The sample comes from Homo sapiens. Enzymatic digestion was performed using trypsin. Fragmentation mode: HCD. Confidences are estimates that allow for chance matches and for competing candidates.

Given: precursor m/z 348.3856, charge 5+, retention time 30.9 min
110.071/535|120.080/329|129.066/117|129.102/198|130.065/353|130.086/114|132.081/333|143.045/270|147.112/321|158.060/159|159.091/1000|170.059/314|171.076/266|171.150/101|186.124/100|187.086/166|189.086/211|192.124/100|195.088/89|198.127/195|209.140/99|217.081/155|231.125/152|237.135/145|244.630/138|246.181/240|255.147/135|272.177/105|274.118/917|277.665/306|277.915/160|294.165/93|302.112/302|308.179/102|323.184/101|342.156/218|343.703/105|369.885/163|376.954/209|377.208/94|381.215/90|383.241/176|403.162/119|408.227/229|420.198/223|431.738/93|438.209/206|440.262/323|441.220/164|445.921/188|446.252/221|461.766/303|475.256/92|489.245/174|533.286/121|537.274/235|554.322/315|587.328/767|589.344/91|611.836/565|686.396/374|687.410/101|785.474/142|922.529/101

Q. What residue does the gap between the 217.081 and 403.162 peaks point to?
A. Between the peaks lies a gap of 186.081, matching tryptophan (W), for which the residue mass is 186.079.

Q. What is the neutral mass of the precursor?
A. A neutral mass of 1736.892 Da follows from (m/z − 1.00728) × 5.

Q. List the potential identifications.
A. TDWLDGKHVVFGHVK, confident, 99%

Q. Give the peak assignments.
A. imm W 159.09, int DW-CO 274.12, y5+ 587.33, y11++ 611.84, imm H 110.07, y6+ 686.40, imm F 120.08, y4+ 440.26, y1+ 147.11, y10++ 554.32, y8++ 461.77, int DW 302.11, y2+ 246.18, y11+++ 408.23, y12+++ 13C 446.25, int FGH 342.16, a2+ 189.09, int DGKH 438.21, y1-H2O+ 129.10, y12+++ 445.92, y3+ 383.24, y10+++ 369.89, b2+ 217.08, int HV 237.14, y7+ 785.47, b3+ 403.16, y1-NH3+ 130.09, y6++ 343.70, y8+++ 308.18, int GKH 323.18, y8+ 922.53, int GK 186.12, y3++ 192.12, int HV-CO 209.14, y5++ 294.17, int GH 195.09

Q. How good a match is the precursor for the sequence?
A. That is an error of -4.7 ppm, since the calculated m/z is 348.3872.